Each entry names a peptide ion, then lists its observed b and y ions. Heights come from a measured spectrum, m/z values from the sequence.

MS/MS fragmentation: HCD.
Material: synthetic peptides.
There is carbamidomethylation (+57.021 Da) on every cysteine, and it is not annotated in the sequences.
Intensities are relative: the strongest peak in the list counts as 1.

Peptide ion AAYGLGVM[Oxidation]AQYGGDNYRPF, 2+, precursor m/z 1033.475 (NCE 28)
• 263.139 — 0.400 y2
• 306.145 — 0.070 b3
• 363.166 — 0.570 b4
• 419.240 — 0.290 y3
• 476.250 — 0.200 b5
• 533.272 — 0.270 b6
• 582.303 — 0.140 y4
• 632.340 — 0.220 b7
• 696.346 — 0.350 y5
• 779.376 — 0.170 b8
• 811.373 — 0.100 y6
• 850.413 — 0.090 b9
• 852.396 — 0.060 y15 2+
• 868.395 — 0.230 y7
• 880.907 — 0.120 y16 2+
• 925.416 — 1.000 y8
• 962.438 — 0.160 y17 2+
• 978.471 — 0.090 b10
• 1088.480 — 0.890 y9
• 1141.535 — 0.070 b11
• 1216.538 — 0.440 y10
• 1287.575 — 0.660 y11
• 1370.604 — 0.340 b14
• 1434.611 — 0.520 y12
• 1533.679 — 0.100 y13
• 1590.701 — 0.510 y14
• 1760.806 — 0.040 y16

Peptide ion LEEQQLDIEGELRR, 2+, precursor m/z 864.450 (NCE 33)
• 175.119 — 1.000 y1
• 243.134 — 0.667 b2
• 372.177 — 0.222 b3
• 436.751 — 0.667 y7 2+
• 444.304 — 0.333 y3
• 500.235 — 0.222 b4
• 628.294 — 0.333 b5
• 630.368 — 0.556 y5
• 678.865 — 0.444 y11 2+
• 741.378 — 0.111 b6
• 743.386 — 0.889 y12 2+
• 759.411 — 0.111 y6
• 807.908 — 0.111 y13 2+
• 872.495 — 1.000 y7
• 987.522 — 0.222 y8
• 1553.781 — 0.111 b13

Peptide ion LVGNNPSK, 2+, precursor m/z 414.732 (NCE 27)
• 147.113 — 0.030 y1
• 213.160 — 0.160 b2
• 331.198 — 0.120 y3
• 358.190 — 0.030 y7 2+
• 445.241 — 0.020 y4
• 559.283 — 0.030 y5
• 616.305 — 1.000 y6
• 715.373 — 0.260 y7

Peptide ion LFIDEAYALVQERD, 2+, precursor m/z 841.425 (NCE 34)
• 261.160 — 1.000 b2
• 290.146 — 0.160 y2
• 419.188 — 0.070 y3
• 489.271 — 0.070 b4
• 547.247 — 0.340 y4
• 646.315 — 0.420 y5
• 759.400 — 0.480 y6
• 830.437 — 0.780 y7
• 993.500 — 0.980 y8
• 1064.537 — 0.560 y9
• 1193.580 — 0.510 y10
• 1308.607 — 0.740 y11
• 1421.691 — 0.360 y12

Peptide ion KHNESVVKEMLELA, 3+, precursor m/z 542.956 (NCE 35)
• 203.139 — 1.000 y2
• 255.127 — 0.020 b4 2+
• 266.161 — 0.250 b2
• 298.643 — 0.070 b5 2+
• 332.182 — 0.020 y3
• 348.177 — 0.070 b6 2+
• 380.204 — 0.090 b3
• 397.711 — 0.040 b7 2+
• 417.225 — 0.030 y7 2+
• 461.759 — 0.070 b8 2+
• 509.247 — 0.130 b4
• 526.280 — 0.250 b9 2+
• 591.800 — 0.370 b10 2+
• 596.279 — 0.220 b5
• 624.331 — 0.020 y11 2+
• 648.342 — 0.470 b11 2+
• 681.353 — 0.020 y12 2+
• 695.347 — 0.380 b6
• 712.864 — 0.590 b12 2+
• 769.406 — 0.080 b13 2+
• 794.416 — 0.530 b7
• 922.510 — 0.080 b8
• 932.512 — 0.020 y8
• 1051.553 — 0.070 b9
• 1182.594 — 0.020 b10

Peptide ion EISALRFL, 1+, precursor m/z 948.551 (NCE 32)
• 243.134 — 0.180 b2
• 279.170 — 0.180 y2
• 330.166 — 0.100 b3
• 401.203 — 0.520 b4
• 435.271 — 0.160 y3
• 514.287 — 0.160 b5
• 548.355 — 0.150 y4
• 619.393 — 0.100 y5
• 670.388 — 1.000 b6
• 706.425 — 0.180 y6
• 817.457 — 0.460 b7
• 819.509 — 0.920 y7

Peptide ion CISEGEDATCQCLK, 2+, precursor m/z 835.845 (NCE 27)
• 147.113 — 0.102 y1
• 260.197 — 0.082 y2
• 274.122 — 0.510 b2
• 361.154 — 0.184 b3
• 420.228 — 0.143 y3
• 490.197 — 0.061 b4
• 548.286 — 0.082 y4
• 676.261 — 0.061 b6
• 699.287 — 0.143 y12 2+
• 708.317 — 0.204 y5
• 809.364 — 0.245 y6
• 880.402 — 0.245 y7
• 995.428 — 0.326 y8
• 1124.471 — 0.122 y9
• 1181.493 — 0.592 y10
• 1310.535 — 0.224 y11
• 1397.567 — 1.000 y12